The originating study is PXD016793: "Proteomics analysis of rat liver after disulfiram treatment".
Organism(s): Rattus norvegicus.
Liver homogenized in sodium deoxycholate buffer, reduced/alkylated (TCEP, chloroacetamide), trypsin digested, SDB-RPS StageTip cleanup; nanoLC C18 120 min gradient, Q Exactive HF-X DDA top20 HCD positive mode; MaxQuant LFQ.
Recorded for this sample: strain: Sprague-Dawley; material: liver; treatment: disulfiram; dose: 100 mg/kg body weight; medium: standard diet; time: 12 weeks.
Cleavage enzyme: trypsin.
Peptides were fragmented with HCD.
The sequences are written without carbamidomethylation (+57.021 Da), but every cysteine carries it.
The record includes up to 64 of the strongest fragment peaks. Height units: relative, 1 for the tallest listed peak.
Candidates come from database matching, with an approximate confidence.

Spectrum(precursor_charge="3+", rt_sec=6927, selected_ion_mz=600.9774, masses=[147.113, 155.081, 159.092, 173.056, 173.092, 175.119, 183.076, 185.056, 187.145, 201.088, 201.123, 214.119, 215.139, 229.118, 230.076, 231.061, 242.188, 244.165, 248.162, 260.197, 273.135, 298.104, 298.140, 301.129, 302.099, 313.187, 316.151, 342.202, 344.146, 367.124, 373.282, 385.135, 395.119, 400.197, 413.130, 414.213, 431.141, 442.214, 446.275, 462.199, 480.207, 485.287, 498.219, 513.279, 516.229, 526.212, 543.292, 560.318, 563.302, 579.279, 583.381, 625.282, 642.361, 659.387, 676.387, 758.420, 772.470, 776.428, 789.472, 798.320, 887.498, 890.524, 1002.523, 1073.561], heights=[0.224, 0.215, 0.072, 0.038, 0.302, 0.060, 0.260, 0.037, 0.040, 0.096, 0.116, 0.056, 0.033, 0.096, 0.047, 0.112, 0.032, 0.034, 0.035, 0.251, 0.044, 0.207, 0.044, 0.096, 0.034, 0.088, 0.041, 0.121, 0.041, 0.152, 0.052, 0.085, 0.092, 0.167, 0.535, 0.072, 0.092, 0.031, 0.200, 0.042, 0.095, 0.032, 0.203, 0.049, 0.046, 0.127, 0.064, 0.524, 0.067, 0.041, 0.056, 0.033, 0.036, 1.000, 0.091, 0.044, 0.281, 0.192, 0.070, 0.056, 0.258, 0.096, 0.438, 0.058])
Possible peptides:
* N(deam)GGLGHM(ox)NITLLSDLTK | high, 85%
Monoisotopic mass: 1799.9087 Da
Precursor mass error: +0.9 ppm
Backbone bonds with an ion: 9 of 16
Source protein: Thioredoxin-dependent peroxide reductase, mitochondrial (Prdx3, Q9Z0V6)
Explained peaks:
147.113 y(1)
248.162 y(2)
563.302 y(5)
676.387 y(6)
789.472 y(7)
890.524 y(8)
173.056 b(2)
230.076 b(3)
798.320 b(8)
498.219 b(10)-NH3++